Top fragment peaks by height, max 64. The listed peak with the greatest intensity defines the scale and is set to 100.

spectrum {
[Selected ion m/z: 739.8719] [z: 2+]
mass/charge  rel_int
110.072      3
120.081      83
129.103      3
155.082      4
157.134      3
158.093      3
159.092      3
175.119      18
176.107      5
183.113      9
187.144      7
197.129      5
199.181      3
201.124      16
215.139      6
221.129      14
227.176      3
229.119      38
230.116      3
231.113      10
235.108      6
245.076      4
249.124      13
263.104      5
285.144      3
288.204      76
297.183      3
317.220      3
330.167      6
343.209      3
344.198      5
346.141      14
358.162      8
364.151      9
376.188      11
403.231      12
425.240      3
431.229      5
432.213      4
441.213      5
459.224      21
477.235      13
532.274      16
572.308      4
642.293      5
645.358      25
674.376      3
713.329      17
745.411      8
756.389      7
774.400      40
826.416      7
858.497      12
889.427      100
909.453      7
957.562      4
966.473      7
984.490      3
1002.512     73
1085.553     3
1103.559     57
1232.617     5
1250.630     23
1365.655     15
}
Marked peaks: 175.119 y1+, 288.204 y2+, 403.231 y3+, 532.274 y4+, 645.358 y5+, 774.400 y6+, 889.427 y7+, 1002.512 y8+, 1103.559 y9+, 1250.630 y10+, 1365.655 y11+, 229.119 b2+, 376.188 b3+, 477.235 b4+, 158.093 y1-NH3+, 756.389 y6-H2O+, 1085.553 y9-H2O+, 1232.617 y10-H2O+, 459.224 b4-H2O+, 572.308 b5-H2O+, 201.124 a2+, 187.144 int TL-CO, 197.129 int TL-H2O, 215.139 int TL, 221.129 int FT-CO, 231.113 int FT-H2O, 235.108 int DF-CO, 245.076 int DE, 249.124 int FT, 263.104 int DF, 330.167 int TLD, 346.141 int DFT-H2O, 358.162 int LDE, 364.151 int DFT, 120.081 imm F
Candidate sequences: {"LDFTLDEIEDLR": "99%"}
Mods: none
Molecular formula: C65H103N15O24
Share of listed intensity explained: 84%
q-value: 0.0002
From protein: Serine-protein kinase RsbW (rsbW1, A0ABY3YYJ6)
Position in protein: 39-50
Organism: Streptomyces rimosus
Precursor neutral mass: 1477.729 Da

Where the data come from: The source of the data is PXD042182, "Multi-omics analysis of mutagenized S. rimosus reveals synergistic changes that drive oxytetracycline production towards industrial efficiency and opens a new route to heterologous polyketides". Sample origin: Streptomyces rimosus subsp. rimosus. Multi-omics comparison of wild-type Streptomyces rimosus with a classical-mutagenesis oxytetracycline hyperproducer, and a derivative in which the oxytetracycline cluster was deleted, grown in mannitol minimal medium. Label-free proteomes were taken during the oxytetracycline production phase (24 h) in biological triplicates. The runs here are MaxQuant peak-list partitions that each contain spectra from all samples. The digestion used trypsin. The spectra were recorded on Q Exactive HF. Multiply charged fragments may be listed at their singly charged m/z, since the data were charge-deconvoluted.